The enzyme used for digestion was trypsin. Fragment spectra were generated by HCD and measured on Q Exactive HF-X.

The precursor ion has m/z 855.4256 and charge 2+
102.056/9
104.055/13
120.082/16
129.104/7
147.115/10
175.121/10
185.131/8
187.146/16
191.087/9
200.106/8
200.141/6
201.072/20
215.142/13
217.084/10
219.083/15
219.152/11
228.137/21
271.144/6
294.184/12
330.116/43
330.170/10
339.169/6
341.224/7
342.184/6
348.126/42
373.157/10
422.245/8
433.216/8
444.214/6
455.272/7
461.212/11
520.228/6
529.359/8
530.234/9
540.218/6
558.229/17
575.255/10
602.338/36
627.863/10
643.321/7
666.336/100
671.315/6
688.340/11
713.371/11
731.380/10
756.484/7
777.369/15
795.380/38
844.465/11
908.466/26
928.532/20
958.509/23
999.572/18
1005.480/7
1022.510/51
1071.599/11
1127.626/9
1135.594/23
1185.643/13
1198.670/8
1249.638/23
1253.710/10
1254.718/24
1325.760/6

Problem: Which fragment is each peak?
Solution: 147.115 [y1], 294.184 [y2], 422.245 [y3], 666.336 [y5], 795.380 [y6], 908.466 [y7], 1022.510 [y8], 1135.594 [y9], 1249.638 [y10], 219.083 [b2], 348.126 [b3], 461.212 [b4], 575.255 [b5], 688.340 [b6], 129.104 [y1-H2O], 602.338 [y5-CH4SO], 731.380 [y6-CH4SO], 777.369 [y6-H2O], 844.465 [y7-CH4SO], 958.509 [y8-CH4SO], 1005.480 [y8-NH3], 1071.599 [y9-CH4SO], 1185.643 [y10-CH4SO], 201.072 [b2-H2O], 330.116 [b3-H2O], 558.229 [b5-NH3], 671.315 [b6-NH3], 191.087 [a2], 433.216 [a4], 200.141 [int. LN-CO], 217.084 [int. SE], 228.137 [int. LN], 330.170 [int. SEL], 341.224 [int. LNL], 342.184 [int. NLN], 373.157 [int. PM[+15.9949]Q], 444.214 [int. SELN], 520.228 [int. PM[+15.9949]QF], 102.056 [E immonium], 104.055 [M immonium], 120.082 [F immonium]

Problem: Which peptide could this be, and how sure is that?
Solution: MSELNLNIEPM[+15.9949]QFK - 0.99

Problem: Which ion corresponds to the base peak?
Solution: For m/z 666.336, the assignment is y5: the last 5 residues (PMQFK), charge 1+.

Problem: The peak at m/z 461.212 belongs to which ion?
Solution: The peak at m/z 461.212 comes from b4, that is, the first 4 residues (MSEL), charge 1+.

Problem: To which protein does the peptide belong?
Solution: Universal stress protein (KII88_02710, A0AB35FY81, Leuconostoc gelidum), residues 1 to 14 (other genes whose proteins hold it: 1).